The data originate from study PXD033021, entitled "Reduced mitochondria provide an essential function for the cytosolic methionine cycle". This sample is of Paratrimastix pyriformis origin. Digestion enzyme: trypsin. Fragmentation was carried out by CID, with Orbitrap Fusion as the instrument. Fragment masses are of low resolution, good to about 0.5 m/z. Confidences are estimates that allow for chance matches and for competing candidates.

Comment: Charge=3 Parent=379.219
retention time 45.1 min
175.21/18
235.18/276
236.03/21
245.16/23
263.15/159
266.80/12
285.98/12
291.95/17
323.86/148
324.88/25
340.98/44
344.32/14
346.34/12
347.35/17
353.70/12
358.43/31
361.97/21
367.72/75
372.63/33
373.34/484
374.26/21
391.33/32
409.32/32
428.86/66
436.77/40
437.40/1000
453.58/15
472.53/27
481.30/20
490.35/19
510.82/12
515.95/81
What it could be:
* DFQVNK(tmt)R, secure, 99%
Calculated monoisotopic mass: 1134.6348 Da
Bond coverage: 3 of 6
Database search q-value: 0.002
From protein: 40S ribosomal protein S17-B (PAPYR_7054, A0ABQ8UDV4)
Protein's organism: Paratrimastix pyriformis
Precursor neutral mass: 1134.635 Da
Labelled peaks:
ion	m/z
y_3(2+)	323.86
y_5(2+)	437.40
b_2	263.15
b_3	391.33
b_2-18	245.16
a_2	235.18